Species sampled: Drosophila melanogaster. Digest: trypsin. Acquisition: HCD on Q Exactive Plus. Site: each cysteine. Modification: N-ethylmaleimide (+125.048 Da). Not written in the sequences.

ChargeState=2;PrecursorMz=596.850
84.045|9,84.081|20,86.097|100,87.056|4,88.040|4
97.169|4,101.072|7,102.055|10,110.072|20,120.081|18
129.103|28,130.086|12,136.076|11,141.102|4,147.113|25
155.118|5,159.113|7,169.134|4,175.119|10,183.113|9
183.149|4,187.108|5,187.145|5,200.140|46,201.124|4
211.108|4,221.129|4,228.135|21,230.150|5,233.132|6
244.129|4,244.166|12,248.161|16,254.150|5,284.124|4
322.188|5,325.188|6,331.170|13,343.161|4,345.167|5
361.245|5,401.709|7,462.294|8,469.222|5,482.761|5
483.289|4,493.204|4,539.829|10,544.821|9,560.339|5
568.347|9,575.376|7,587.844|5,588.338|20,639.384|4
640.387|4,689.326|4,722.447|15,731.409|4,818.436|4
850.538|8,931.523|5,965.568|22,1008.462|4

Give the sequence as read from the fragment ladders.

At charge 2+, a precursor m/z of 596.850 gives a neutral mass of 1191.685 Da.

From a start of water plus a proton (19.018), the y ions read from the C-terminal end:
y1 147.113: +128.095 = K
y2 248.161: +101.048 = T
y3 361.245: +113.084 = L/I
y4 462.294: +101.049 = T
y5 575.376: +113.082 = L/I
y6 722.447: +147.071 = F
y7 850.538: +128.091 = K
y8 965.568: +115.030 = D
Last y -> MH+ (whole peptide): 227.12 = a gap (could be A + R, or L/I + N, or Q + V, in either order)

b ladder (N-terminus first), start = proton (1.007):
b2 228.135: +227.128 = a gap (could be A + R, or L/I + N, or Q + V, in either order)
b3 343.161: +115.026 = D
b? 731.409: +388.248 = a stretch of undetermined residues

That gives <227.128>DKFLTLTK; these steps do not settle the rest. Any L could be I.

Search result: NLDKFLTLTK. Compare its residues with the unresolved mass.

227.128: NL, 227.127 by calculation
Calculated mass 1191.686 Da; observed 1191.685 Da.

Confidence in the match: 0.99
Peak labels: imm K-NH3 = 84.081 | imm L/I = 86.097 | a1 = 87.056 | imm D = 88.040 | imm F = 120.081 | y1-H2O = 129.103 | y1-NH3 = 130.086 | y1 = 147.113 | a2 = 200.140 | b2-NH3 = 211.108 | b2 = 228.135 | y2-H2O = 230.150 | int DK = 244.129 | y2 = 248.161 | b3 = 343.161 | y3 = 361.245 | y4 = 462.294 | y8 2+ = 483.289 | y9 2+ = 539.829 | y5 = 575.376 | p-H2O 2+ = 587.844 | p-NH3 2+ = 588.338 | y6 = 722.447 | b6 = 731.409 | y7 = 850.538 | y8 = 965.568